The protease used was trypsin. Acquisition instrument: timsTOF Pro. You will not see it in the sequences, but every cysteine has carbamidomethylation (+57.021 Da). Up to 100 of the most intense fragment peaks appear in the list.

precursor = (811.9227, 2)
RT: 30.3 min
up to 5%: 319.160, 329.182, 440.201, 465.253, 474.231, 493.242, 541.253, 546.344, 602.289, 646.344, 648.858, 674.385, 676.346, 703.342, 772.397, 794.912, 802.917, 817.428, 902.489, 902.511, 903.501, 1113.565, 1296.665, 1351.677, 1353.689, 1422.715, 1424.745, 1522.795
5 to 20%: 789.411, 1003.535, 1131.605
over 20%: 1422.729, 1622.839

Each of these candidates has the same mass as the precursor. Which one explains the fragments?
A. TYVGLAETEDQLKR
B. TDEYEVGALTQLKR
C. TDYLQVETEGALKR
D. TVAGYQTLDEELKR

Candidate D. How many b and y ions match? 0 for A, 0 for B, 1 for C and 9 for D.

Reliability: 0.99
Peak identities:
mz,ion
329.18,b4
474.23,b5-H2O
602.29,b6-H2O
674.39,y5
676.35,y11 2+
703.34,b7-H2O
772.40,y6-NH3
789.41,y6
802.92,precursor-H2O 2+
902.49,y7
1003.54,y8
1131.61,y9
1351.68,y11
1422.73,y12
1622.84,precursor